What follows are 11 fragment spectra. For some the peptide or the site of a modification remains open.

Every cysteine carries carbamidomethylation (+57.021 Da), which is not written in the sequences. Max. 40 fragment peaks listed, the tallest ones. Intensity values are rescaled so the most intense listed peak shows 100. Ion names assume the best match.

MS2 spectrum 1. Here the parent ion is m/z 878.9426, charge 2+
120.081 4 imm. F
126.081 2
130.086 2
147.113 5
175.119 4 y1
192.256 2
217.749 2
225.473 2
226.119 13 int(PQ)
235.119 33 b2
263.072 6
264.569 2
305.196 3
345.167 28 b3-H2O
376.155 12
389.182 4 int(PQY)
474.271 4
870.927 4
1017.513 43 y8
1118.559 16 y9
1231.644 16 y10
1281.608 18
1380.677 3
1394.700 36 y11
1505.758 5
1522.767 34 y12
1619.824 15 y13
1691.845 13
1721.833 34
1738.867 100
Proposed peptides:
* HPQYLTPNQEFNIR - 0.99
Theoretical neutral mass: 1755.8693 Da
Mass error: +0.8 ppm
Protein: NFX1-type zinc finger-containing protein 1-like (LOC113498514, A0A7E5W1E6)
Observed mass: 1755.871 Da

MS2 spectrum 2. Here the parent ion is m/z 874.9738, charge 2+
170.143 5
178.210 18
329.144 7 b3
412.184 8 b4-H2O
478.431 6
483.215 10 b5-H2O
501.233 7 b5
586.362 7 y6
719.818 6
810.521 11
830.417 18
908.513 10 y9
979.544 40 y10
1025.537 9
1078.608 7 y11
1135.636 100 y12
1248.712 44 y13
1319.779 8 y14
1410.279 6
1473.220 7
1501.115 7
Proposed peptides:
* AEQTALGVANAHGVAALR - 0.90
Theoretical neutral mass: 1747.9329 Da
Mass error: +0.1 ppm
Protein: Trithorax group protein osa (LOC113499557, A0A7E5W5B5)
Observed mass: 1747.933 Da

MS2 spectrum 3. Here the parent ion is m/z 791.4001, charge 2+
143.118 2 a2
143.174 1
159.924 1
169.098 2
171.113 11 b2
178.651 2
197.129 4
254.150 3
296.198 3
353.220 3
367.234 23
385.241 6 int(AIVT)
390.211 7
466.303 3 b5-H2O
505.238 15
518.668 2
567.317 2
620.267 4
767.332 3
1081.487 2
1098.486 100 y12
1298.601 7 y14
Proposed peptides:
* VAIVTGGSSGMGFEAAK - 0.40
* VAITVGGSSGMGFEAAK - 0.15
Observed mass: 1580.786 Da

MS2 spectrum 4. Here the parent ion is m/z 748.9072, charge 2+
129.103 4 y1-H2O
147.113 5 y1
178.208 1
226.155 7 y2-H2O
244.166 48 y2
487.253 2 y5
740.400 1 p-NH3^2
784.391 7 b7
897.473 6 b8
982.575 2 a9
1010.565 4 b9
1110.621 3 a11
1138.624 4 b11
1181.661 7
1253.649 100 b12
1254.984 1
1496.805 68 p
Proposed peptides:
* AREQVAELIGADPK - 0.90
Theoretical neutral mass: 1495.7995 Da
Mass error: +0.3 ppm
Protein: cysteine desulfurase (LOC113493504, A0A7E5VG99)
Observed mass: 1495.800 Da

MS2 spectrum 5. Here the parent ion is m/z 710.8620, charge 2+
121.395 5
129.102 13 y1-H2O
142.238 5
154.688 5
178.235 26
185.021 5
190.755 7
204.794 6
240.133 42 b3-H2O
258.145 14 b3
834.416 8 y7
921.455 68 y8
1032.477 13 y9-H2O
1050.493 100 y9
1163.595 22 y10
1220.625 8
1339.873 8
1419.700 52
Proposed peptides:
* GSLLESSEVDKEK - 0.90
Theoretical neutral mass: 1419.7093 Da
Mass error: +0.1 ppm
Protein: Translation initiation factor eIF2B subunit epsilon (LOC113508379, A0A7E5X1X5)
Observed mass: 1419.709 Da

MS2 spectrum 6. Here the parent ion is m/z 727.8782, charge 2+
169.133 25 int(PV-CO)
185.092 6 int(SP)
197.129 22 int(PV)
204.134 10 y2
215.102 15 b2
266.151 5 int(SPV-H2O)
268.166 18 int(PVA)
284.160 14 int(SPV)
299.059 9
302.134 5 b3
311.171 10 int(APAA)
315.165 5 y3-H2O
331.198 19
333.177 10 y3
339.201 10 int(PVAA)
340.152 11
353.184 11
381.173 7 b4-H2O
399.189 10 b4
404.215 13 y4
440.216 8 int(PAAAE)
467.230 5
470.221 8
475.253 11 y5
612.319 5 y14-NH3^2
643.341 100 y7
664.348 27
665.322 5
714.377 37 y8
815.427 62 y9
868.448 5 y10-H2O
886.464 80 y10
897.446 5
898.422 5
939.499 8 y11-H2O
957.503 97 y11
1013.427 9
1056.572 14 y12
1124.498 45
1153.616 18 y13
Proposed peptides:
* VDSPVAATAPAAAEGK - 0.99
Theoretical neutral mass: 1453.7413 Da
Mass error: +0.4 ppm
Observed mass: 1453.742 Da

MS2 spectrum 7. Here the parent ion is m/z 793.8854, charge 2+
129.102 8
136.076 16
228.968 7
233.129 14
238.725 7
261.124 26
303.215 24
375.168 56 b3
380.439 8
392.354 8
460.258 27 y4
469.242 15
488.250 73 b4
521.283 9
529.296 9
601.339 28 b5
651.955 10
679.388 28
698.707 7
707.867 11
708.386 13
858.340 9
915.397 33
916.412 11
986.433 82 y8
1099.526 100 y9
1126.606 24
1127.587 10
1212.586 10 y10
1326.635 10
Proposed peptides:
* VM(ox)QLLMHEELGDR - 0.90
Theoretical neutral mass: 1585.7592 Da
Mass error: -1.9 ppm
Protein: Uncharacterized protein LOC126911620 (LOC126911620, A0A9R0DXV9)
Observed mass: 1585.756 Da

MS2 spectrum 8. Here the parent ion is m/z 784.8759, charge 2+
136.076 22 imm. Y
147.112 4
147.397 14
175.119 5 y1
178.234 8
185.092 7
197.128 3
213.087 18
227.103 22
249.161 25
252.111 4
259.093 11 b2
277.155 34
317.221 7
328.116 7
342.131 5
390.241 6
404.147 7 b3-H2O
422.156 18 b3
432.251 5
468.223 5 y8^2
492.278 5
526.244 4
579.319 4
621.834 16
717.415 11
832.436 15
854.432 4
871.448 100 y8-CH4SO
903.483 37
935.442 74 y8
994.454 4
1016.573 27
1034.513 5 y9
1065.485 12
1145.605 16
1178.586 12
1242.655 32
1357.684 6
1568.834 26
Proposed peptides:
* EEYLVPMGLM(ox)QSR - 0.45
* EEYLVPM(ox)GLMQSR - 0.45
Protein: Transcription initiation factor TFIID subunit 4 isoform X1 (LOC113504292, A0A7E5WNR5)
Observed mass: 1567.737 Da

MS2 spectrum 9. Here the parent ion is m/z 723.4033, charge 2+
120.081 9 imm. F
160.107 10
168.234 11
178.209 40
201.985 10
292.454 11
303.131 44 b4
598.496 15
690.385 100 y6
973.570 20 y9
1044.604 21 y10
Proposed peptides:
* SSGAVALAVPAFLDK - 0.90
Theoretical neutral mass: 1444.7926 Da
Mass error: -0.4 ppm
Observed mass: 1444.792 Da

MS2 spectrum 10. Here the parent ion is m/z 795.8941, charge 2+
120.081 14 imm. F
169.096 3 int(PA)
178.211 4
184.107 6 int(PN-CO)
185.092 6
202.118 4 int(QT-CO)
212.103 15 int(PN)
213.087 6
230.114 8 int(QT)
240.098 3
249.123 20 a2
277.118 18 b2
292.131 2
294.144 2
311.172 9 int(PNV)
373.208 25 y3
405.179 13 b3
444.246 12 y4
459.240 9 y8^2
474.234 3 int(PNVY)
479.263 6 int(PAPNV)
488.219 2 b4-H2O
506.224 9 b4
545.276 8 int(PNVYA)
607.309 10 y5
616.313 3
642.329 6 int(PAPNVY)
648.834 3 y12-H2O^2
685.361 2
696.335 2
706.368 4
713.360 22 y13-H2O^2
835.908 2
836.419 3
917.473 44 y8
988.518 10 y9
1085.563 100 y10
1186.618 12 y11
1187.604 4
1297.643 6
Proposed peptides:
* FEQTPAPNVYAPEK - 0.99
Theoretical neutral mass: 1589.7726 Da
Mass error: +0.7 ppm
Protein: Uncharacterized protein LOC113508408 isoform X1 (LOC113508408, A0A7E5X3K0)
Observed mass: 1589.774 Da

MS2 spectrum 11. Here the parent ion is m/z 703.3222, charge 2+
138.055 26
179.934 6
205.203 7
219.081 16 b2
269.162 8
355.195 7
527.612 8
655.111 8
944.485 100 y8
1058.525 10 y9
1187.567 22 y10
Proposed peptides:
* AM(ox)ENPNSTIQER - 0.90
Theoretical neutral mass: 1404.6303 Da
Mass error: -0.4 ppm
Protein: carnitine O-palmitoyltransferase (LOC113498996, A0A7E5W3F8)
Observed mass: 1404.630 Da

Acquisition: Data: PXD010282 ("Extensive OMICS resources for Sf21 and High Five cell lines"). Organisms in this study: Spodoptera frugiperda and Trichoplusia ni. Protease for the digest: trypsin. The peak lists were processed by MaxQuant, which moves fragments of known charge to their 1+ m/z.